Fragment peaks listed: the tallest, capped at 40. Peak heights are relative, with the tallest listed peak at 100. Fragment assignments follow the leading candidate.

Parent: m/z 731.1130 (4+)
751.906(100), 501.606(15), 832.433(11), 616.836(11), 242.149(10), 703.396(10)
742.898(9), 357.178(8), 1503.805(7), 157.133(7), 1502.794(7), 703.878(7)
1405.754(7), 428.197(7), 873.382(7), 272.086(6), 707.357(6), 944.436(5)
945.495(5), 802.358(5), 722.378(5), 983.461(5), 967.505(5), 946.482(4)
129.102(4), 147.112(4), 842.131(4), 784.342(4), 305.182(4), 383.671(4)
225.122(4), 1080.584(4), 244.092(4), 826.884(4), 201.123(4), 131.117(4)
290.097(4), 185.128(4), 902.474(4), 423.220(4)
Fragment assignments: {"147.112": "y(1) +K", "305.182": "y(3) +TG", "707.357": "y(7)", "967.505": "y(9) +FI", "1080.584": "y(10) +I", "1405.754": "y(13) +PEV", "703.396": "y(13)++", "1502.794": "y(14) +P", "751.906": "y(14)++", "501.606": "y(14)+++", "902.474": "y(17)++ +DSV", "242.149": "b(2) +IQ", "357.178": "b(3) +D", "802.358": "b(8)", "873.382": "b(9) +A", "944.436": "b(10) +A", "129.102": "y(1)-H2O", "742.898": "y(14)-H2O++", "225.122": "b(2)-NH3", "784.342": "b(8)-H2O", "244.092": "internal QD", "272.086": "internal SSD-H2O", "290.097": "internal SSD", "423.220": "internal VPPE", "1503.805": "y(14) isotope"}
Suggested sequence: IQDPSSSSAASSDSVPPEVIFIHAGHTGK, 90%
Modifications: none
Elemental formula: C126H197N35O45
Monoisotopic mass: 2920.4203 Da
Mass error: +0.9 ppm
Cleavages seen: 13 of 28
From protein: Probable histone-binding protein rba-1 (rba-1, P90917)
Position in protein: 341-369
Species: Caenorhabditis elegans

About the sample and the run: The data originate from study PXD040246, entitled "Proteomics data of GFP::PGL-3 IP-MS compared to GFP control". Sample species: Caenorhabditis elegans. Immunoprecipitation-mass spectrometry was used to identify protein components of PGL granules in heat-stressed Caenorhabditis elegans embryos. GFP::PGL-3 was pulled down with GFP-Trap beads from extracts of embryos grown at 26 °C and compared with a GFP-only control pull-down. The sample: material: embryos; treatment: heat stress (26 °C); extract: GFP-Trap immunoprecipitation. Protease for the digest: trypsin. How were the spectra acquired? On Orbitrap Exploris 480, using HCD.